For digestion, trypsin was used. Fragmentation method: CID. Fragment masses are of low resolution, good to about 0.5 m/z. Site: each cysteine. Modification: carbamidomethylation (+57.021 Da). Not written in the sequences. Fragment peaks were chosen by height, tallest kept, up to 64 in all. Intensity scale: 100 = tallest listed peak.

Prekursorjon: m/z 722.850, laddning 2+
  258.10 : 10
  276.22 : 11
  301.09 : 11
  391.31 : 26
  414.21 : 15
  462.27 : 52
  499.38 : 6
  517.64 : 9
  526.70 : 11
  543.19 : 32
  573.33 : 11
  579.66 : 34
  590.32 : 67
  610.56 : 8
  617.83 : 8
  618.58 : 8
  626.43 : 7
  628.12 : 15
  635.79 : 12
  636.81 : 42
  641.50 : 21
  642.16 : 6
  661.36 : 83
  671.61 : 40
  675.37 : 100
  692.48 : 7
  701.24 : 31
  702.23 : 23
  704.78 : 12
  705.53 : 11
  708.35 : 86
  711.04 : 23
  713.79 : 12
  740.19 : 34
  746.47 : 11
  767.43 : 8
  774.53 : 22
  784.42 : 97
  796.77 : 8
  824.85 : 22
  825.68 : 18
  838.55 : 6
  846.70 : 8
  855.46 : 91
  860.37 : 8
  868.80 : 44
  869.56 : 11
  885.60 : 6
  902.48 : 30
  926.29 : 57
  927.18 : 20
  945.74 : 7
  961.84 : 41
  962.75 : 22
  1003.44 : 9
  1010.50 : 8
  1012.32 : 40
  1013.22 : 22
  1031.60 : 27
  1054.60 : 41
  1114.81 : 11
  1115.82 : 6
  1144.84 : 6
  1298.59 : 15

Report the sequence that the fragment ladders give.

For precursor m/z 722.850 and charge 2+: neutral mass 1443.685 Da.

y ladder, starting at 19.018 for water plus a proton, read from the C-terminus:
y2 276.22: +257.20 = a gap that may be A + W, or C(+57.02) + P, or E + K/Q, or R + T (this step gives no order)
y3 391.31: +115.09 = D
y4 462.27: +70.96 = A
y5 590.32: +128.05 = K/Q
y6 661.36: +71.04 = A
y7 774.53: +113.17 = L/I
y8 902.48: +127.95 = K/Q
y9 1031.60: +129.12 = E
Subtracting the last y ion from MH+: 413.09 = a gap (residues unknown)

b series, read from the N-terminus, starting from a proton (1.007):
b2 301.09: +300.08 = a gap that may be H + Y, or N + W (this step gives no order)
b3 414.21: +113.12 = L/I
b4 543.19: +128.98 = E
b6 784.42: +241.23 = a gap that may be K/Q + L/I (this step gives no order)
b7 855.46: +71.04 = A
b9 1054.60: +199.14 = a gap that may be A + K/Q (this step gives no order)
b11 1298.59: +243.99 = a gap that may be D + E, or F + P, or L/I + M, or M(+15.99) + P (this step gives no order)
MH+ - H2O - last b ion: 128.09 = K/Q

Joining the ladders at b 1298.59 and y 276.22: 129.11 = E

Together the steps give [gap 300.08]LE(K/Q)LA(K/Q)ADE(K/Q), with each open stretch written as its mass. Read L as L or I.

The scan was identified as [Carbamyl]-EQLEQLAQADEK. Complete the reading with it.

300.08: [Carbamyl]-EQ, 300.107 by calculation
The whole peptide comes to 1443.684 Da, against 1443.685 measured.

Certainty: 90%
Fragment annotation:
276.22	y2 +EK
391.31	y3 +D
462.27	y4 +A
590.32	y5 +Q
661.36	y6 +A
774.53	y7 +L
902.48	y8 +Q
1031.60	y9 +E
636.81	y11++ +QL
301.09	b2 +[Carbamyl]-EQ
414.21	b3 +L
543.19	b4 +E
784.42	b6 +QL
855.46	b7 +A
1054.60	b9 +QA
1298.59	b11 +DE
258.10	y2-H2O
885.60	y8-NH3
767.43	b6-NH3
838.55	b7-NH3
713.79	parent-H2O++